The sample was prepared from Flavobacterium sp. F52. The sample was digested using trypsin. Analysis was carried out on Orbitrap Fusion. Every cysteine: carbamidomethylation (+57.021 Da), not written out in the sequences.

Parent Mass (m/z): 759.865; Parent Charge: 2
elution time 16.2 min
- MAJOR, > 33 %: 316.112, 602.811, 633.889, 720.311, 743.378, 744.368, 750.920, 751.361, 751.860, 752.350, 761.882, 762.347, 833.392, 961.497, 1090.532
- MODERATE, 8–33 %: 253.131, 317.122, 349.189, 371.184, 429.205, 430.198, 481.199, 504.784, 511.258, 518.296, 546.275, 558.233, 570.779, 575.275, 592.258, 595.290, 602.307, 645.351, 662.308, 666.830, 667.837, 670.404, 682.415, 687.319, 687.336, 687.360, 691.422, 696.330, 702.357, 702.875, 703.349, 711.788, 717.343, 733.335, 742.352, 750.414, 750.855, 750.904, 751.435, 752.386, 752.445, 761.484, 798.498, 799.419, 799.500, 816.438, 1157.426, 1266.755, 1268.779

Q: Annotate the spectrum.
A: 592.258 -> y5; 720.311 -> y6; 833.392 -> y7; 961.497 -> y8; 1090.532 -> y9; 602.307 -> y10^2+; 666.830 -> y11^2+; 702.357 -> y12^2+; 316.112 -> b3; 429.205 -> b4; 558.233 -> b5; 799.419 -> b7; 750.855 -> precursor-18^2+; 751.361 -> precursor-17^2+; 751.860 -> precursor-17^2+ isotope

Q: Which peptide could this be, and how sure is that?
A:
  DAEIEKIQEDNSK (near certain, 99%)